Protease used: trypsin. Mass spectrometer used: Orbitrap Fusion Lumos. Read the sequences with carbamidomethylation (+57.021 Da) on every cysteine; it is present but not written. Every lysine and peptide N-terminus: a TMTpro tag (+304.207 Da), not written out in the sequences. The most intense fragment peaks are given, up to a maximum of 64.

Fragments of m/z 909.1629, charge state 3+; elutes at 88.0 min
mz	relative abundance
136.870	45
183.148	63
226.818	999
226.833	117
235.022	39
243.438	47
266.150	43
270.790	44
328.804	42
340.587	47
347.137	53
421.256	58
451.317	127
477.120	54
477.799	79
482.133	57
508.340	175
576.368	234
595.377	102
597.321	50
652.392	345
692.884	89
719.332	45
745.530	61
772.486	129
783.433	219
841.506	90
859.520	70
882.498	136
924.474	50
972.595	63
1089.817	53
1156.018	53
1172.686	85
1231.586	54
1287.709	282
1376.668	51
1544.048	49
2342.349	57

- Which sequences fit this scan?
  TGLPVSIAEDPLSCVVMGSGK (99%)

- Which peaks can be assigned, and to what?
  [(451.32, "y1 +K"), (508.34, "y2 +G"), (595.38, "y3 +S"), (652.39, "y4 +G"), (783.43, "y5 +M"), (882.50, "y6 +V"), (576.37, "b3 +TGL"), (772.49, "b5 +PV"), (859.52, "b6 +S"), (972.60, "b7 +I"), (1172.69, "b9 +AE"), (1287.71, "b10 +D"), (841.51, "b6-H2O"), (347.14, "int. SCV"), (597.32, "int. PVSIAE")]

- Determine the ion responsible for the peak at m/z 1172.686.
  That's b9 at m/z 1172.686, in other words the first 9 residues (TGLPVSIAE), charge 1+.

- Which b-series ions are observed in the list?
  b3, b5, b6, b7, b9 and b10.

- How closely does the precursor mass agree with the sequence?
  Referenced to the computed m/z of 909.1635, the error is -0.7 ppm.

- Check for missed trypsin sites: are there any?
  Zero missed sites.